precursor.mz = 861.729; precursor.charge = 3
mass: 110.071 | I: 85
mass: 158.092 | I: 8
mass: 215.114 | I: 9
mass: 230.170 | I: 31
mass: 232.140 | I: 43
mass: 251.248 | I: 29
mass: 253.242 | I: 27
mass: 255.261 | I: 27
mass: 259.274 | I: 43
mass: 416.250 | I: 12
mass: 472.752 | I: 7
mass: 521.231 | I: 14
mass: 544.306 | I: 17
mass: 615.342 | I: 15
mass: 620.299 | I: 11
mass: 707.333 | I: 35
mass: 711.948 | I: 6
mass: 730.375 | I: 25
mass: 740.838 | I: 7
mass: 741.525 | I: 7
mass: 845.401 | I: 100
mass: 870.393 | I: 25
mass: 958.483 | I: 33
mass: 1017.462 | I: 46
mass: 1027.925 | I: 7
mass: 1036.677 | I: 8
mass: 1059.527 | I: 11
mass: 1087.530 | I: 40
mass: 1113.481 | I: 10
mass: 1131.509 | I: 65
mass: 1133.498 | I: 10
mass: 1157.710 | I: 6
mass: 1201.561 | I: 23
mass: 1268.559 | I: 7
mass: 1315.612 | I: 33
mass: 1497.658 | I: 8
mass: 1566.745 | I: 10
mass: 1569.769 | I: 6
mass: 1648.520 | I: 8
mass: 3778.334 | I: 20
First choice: [+229.1629]-WQADDLENNHNFYSVSSDGR (very high, 99%)
Modified residues: a TMT 6/10/11-plex tag on the N-terminus
Molecular formula: C108[13C]4H160N31[15N]O39
Monoisotopic mass: 2582.1625 Da
Cleavages seen: 16 of 19
Protein: Dynein intermediate chain 1, axonemal (MGAL_10B006669, A0A8B6GJK9)
Residues: 434-453
Observed mass: 2582.165 Da
Peak annotations:
mass: 110.071 | I: 85 | ann: immonium H
mass: 158.092 | I: 8 | ann: y1-NH3+
mass: 215.114 | I: 9 | ann: y2-NH3+
mass: 230.170 | I: 31 | ann: whole tag
mass: 232.140 | I: 43 | ann: y2+
mass: 251.248 | I: 29 | ann: none
mass: 253.242 | I: 27 | ann: none
mass: 255.261 | I: 27 | ann: none
mass: 259.274 | I: 43 | ann: none
mass: 416.250 | I: 12 | ann: b1+
mass: 472.752 | I: 7 | ann: none
mass: 521.231 | I: 14 | ann: y5+
mass: 544.306 | I: 17 | ann: b2+
mass: 615.342 | I: 15 | ann: b3+
mass: 620.299 | I: 11 | ann: y6+
mass: 707.333 | I: 35 | ann: y7+
mass: 711.948 | I: 6 | ann: none
mass: 730.375 | I: 25 | ann: b4+
mass: 740.838 | I: 7 | ann: none
mass: 741.525 | I: 7 | ann: none
mass: 845.401 | I: 100 | ann: b5+
mass: 870.393 | I: 25 | ann: y8+
mass: 958.483 | I: 33 | ann: b6+
mass: 1017.462 | I: 46 | ann: y9+
mass: 1027.925 | I: 7 | ann: none
mass: 1036.677 | I: 8 | ann: none
mass: 1059.527 | I: 11 | ann: a7+
mass: 1087.530 | I: 40 | ann: b7+
mass: 1113.481 | I: 10 | ann: y10-H2O+
mass: 1131.509 | I: 65 | ann: y10+
mass: 1133.498 | I: 10 | ann: none
mass: 1157.710 | I: 6 | ann: none
mass: 1201.561 | I: 23 | ann: b8+
mass: 1268.559 | I: 7 | ann: y11+
mass: 1315.612 | I: 33 | ann: b9+
mass: 1497.658 | I: 8 | ann: none
mass: 1566.745 | I: 10 | ann: none
mass: 1569.769 | I: 6 | ann: none
mass: 1648.520 | I: 8 | ann: none
mass: 3778.334 | I: 20 | ann: none

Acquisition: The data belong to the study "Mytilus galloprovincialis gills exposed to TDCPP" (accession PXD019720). The sample material stems from Mytilus galloprovincialis. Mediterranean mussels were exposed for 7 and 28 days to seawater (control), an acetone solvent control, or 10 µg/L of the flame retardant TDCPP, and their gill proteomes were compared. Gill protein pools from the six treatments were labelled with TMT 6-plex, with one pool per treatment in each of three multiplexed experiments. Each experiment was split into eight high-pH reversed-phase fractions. Sample details: run type: fraction series; material: gills; mixed conditions: control, solvent control (acetone) and TDCPP 10 µg/L at 7 and 28 days; extract: high pH reversed-phase peptide fraction; fraction: fraction 6. The protein sample was treated with trypsin for digestion. Instrument used: LTQ Orbitrap Elite.